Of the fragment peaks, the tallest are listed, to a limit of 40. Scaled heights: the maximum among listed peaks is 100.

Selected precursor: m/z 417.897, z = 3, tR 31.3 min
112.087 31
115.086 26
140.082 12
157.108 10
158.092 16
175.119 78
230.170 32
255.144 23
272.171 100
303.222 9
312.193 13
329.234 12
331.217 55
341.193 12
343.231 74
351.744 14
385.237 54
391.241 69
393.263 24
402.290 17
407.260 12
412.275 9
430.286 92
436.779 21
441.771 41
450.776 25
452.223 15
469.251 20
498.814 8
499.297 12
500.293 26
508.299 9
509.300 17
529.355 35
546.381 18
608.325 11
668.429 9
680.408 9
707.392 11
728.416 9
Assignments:
175.119 y1 +R
272.171 y2 +P
331.217 b1 +[TMT6plex]-T
430.286 b2 +V
529.355 b3 +V
343.231 b4 2+ +R
407.260 b5 2+ +Q
157.108 y1-H2O
158.092 y1-NH3
255.144 y2-NH3
341.193 y3-H3PO4
469.251 y4-H3PO4
412.275 b2-H2O
668.429 b4-NH3
441.771 b6-H3PO4 2+
303.222 a1
402.290 a2
385.237 precursor-H3PO4 3+
112.087 R-NH3 immonium
230.170 intact tag
Candidate sequences:
1. [TMT6plex]-TVVRQS[Phospho]PR - 99%
Monoisotopic mass: 1250.6699 Da
Matched intensity: 67%
Cleavages seen: 7 of 7
Source protein: Histone-lysine N-methyltransferase 2A (KMT2A, Q03164)
Location: 346-353
Order not fixed by the main ion series: none

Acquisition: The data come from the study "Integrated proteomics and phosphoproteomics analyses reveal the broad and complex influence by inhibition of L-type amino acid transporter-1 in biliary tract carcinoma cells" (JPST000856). This one is from Homo sapiens. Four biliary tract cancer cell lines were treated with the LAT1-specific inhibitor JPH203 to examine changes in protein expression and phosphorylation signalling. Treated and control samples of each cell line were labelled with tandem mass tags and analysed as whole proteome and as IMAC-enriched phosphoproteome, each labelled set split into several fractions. Sample details: strain: HuCCT1; material: biliary tract cancer cells; extract: IMAC phosphopeptide enrichment. Protease: trypsin. Instrument | Q Exactive.